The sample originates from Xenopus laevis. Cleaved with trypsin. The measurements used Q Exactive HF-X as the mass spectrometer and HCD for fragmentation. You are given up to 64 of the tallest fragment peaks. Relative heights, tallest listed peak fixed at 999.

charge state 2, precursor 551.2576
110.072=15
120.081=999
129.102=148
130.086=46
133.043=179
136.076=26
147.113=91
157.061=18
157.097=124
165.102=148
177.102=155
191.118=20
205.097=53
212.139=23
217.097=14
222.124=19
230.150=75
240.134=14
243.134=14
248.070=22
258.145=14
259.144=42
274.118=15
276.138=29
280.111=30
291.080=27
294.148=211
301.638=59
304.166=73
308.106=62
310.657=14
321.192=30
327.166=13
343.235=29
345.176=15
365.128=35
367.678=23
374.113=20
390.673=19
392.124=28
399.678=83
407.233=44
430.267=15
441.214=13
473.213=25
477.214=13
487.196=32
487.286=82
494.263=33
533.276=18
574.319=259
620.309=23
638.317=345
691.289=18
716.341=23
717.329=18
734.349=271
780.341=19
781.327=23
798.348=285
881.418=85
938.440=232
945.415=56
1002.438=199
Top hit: VGFC[+57.0215]SGSIM[+15.9949]K (prob. 99%)
Modified residues: carbamidomethylation on C4 and oxidation on M9
Molecular formula: C46H76N12O15S2
Monoisotopic mass: 1100.4995 Da
Error: +1.1 ppm
Cleavages seen: 8 of 9
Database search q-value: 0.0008
Precursor neutral mass: 1100.501 Da
Order not shown by the fragments: S5-G6
Peak assignments: 120.081 -> imm(F); 129.102 -> a2; 130.086 -> y1-NH3; 133.043 -> imm(C(cam)); 147.113 -> y1; 157.097 -> b2; 177.102 -> internal-GF-CO; 205.097 -> internal-GF; 230.150 -> y2-CH4SO; 240.134 -> internal-GSI-H2O; 248.070 -> internal-C[+57.0215]S; 258.145 -> internal-GSI; 276.138 -> y2-H2O; 280.111 -> internal-FC[+57.0215]-CO; 294.148 -> y2; 304.166 -> b3; 308.106 -> internal-FC[+57.0215]; 310.657 -> y6-H2O^2+; 343.235 -> y3-CH4SO; 345.176 -> internal-SGSI; 365.128 -> internal-GFC[+57.0215]; 367.678 -> y7-CH4SO^2+; 390.673 -> y7-H2O^2+; 392.124 -> internal-C[+57.0215]SGS; 399.678 -> y7^2+; 407.233 -> y3; 430.267 -> y4-CH4SO; 441.214 -> y8-CH4SO^2+; 473.213 -> y8^2+; 487.286 -> y5-CH4SO; 494.263 -> y4; 533.276 -> y5-H2O; 574.319 -> y6-CH4SO; 620.309 -> y6-H2O; 638.317 -> y6; 734.349 -> y7-CH4SO; 780.341 -> y7-H2O; 781.327 -> y7-NH3; 798.348 -> y7; 881.418 -> y8-CH4SO; 938.440 -> y9-CH4SO; 945.415 -> y8; 1002.438 -> y9